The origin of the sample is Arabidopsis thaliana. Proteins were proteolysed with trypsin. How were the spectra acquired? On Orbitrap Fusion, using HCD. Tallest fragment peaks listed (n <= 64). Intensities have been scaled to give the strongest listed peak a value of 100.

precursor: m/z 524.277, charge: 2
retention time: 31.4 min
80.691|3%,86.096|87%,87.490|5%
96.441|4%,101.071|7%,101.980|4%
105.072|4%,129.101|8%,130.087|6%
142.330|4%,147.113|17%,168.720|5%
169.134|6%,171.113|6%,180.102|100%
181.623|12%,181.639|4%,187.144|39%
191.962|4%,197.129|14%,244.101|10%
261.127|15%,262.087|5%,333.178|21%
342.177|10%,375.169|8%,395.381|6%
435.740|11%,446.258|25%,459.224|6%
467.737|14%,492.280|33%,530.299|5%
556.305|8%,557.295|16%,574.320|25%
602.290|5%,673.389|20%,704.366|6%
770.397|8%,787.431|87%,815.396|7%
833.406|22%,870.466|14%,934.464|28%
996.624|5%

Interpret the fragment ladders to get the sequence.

The neutral mass calculated from the precursor m/z 524.277 and charge 2+ is 1046.539 Da.

From a start of water plus a proton (19.018), the y ions read from the C-terminal end:
y1 147.113: +128.095 = K
y? 333.178: +186.065 = a gap (could be W, or A + D, or E + G, in either order)
y? 446.258: +113.080 = L/I
y? 574.320: +128.062 = Q
y? 673.389: +99.069 = V
y? 787.431: +114.042 = N
y? 934.464: +147.033 = M(+15.99)
What remains between the final y ion and the whole peptide (MH+)? 113.08 = L/I

From the N-terminus, the b series, with one proton (1.007) as its origin:
b2 261.127: +260.120 = a gap (could be L/I + M(+15.99), or P + Y, in either order)
b3 375.169: +114.042 = N

Together the steps give LM[Oxidation]NVQL[186.065 Da]K, with each open stretch written as its mass. I and L are not distinguished.

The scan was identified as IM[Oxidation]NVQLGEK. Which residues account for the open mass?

- GE: calculated 186.064, observed 186.065
Whole peptide: calculated 1046.543 Da, measured 1046.539.

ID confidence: firm
Annotated peaks: 147.11 y1 | 333.18 y3 | 446.26 y4 | 574.32 y5 | 673.39 y6 | 787.43 y7 | 934.46 y8 | 467.74 y8^2 | 261.13 b2 | 375.17 b3 | 129.10 y1-18 | 130.09 y1-17 | 556.31 y5-18 | 557.30 y5-17 | 770.40 y7-17 | 870.47 y8-64 | 435.74 y8-64^2 | 459.22 y8-17^2 | 197.13 b2-64 | 492.28 parent-64^2 | 171.11 int(LG) | 262.09 int(M[Oxidation]N) | 342.18 int(NVQ) | 86.10 imm. L/I | 101.07 imm. Q